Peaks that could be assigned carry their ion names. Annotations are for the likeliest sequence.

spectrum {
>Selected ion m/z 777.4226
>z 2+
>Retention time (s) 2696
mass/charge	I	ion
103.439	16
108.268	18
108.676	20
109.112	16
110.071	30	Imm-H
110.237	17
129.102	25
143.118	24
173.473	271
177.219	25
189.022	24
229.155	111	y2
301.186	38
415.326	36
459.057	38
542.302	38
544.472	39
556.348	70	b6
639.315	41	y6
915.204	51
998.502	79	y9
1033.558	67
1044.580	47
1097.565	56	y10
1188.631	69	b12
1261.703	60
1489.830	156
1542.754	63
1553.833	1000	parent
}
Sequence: SAGIKVIM(+15.99)VTGDHPI - 0.90
Elemental formula: C68H116N18O21S | Calculated monoisotopic mass: 1552.8283 Da | Explained intensity: 57% | Cleavages seen: 5 of 14 | Order not fixed by the main ion series: S1-K5, I7-V9, T10-D12, P14-I15

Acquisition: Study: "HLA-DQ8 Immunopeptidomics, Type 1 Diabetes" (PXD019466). Derived from Homo sapiens. Conditions of this sample: material: B lymphoblastoid cells (EBV-transformed), HLA-DQ8 immunopurified peptides; extract: anti-HLA-DQ immunoaffinity, acid elution. A protease was not used on the sample before the peptides were measured. MS used: Orbitrap Fusion.